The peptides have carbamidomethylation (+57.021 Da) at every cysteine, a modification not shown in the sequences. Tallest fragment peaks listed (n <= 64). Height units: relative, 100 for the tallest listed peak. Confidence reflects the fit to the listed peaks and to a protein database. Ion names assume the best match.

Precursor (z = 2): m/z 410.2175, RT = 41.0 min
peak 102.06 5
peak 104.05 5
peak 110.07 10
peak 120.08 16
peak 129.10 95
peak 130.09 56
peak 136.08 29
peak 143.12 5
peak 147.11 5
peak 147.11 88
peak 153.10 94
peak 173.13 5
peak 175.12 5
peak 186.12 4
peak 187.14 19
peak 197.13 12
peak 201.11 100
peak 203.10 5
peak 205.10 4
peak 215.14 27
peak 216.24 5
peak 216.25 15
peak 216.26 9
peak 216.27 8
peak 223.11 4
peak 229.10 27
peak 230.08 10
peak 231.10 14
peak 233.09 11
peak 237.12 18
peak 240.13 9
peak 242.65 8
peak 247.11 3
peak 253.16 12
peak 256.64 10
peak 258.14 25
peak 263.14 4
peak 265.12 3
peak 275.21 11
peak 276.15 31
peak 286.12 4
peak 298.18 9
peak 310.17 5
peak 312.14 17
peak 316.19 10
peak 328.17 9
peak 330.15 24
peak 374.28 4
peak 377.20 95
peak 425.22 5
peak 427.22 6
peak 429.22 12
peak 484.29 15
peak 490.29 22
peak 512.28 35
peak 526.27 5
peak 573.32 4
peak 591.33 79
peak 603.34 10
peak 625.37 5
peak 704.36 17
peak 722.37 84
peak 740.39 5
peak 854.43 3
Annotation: a2+ = 201.11 | y3+ = 377.20 | y1-H2O+ = 129.10 | y1+ = 147.11 | y6+ = 722.37 | y5+ = 591.33 | y1-NH3+ = 130.09 | y2+ = 276.15 | int(TI) = 215.14 | b2+ = 229.10 | y2-H2O+ = 258.14 | b3+ = 330.15 | y4+ = 490.29 | int(TI-CO) = 187.14 | y6-H2O+ = 704.36 | b3-H2O+ = 312.14 | int(TE) = 231.10 | int(TI-H2O) = 197.13 | int(MT) = 233.09 | int(TIT) = 316.19 | int(TIT-H2O) = 298.18 | E immonium = 102.06 | int(TE-CO) = 203.10 | b5-H2O+ = 526.27 | M immonium = 104.05 | b4-H2O+ = 425.22 | int(MT-CO) = 205.10 | y5-H2O+ = 573.32
Call: PMTITEK
P(correct): 99%
Molecular formula: C35H62N8O12S
Bond coverage: 6 of 6
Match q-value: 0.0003

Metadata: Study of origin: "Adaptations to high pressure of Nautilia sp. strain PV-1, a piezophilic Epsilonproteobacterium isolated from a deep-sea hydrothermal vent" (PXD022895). The specimen is from Nautilia sp. PV-1. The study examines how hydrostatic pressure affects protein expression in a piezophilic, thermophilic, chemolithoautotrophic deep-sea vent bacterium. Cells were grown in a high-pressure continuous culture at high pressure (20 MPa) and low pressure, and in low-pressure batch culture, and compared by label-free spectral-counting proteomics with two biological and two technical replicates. Conditions of this sample: strain: PV-1; material: cells; genome: NZ_CP026530. Proteolysis was carried out with trypsin. Measured on Q Exactive HF.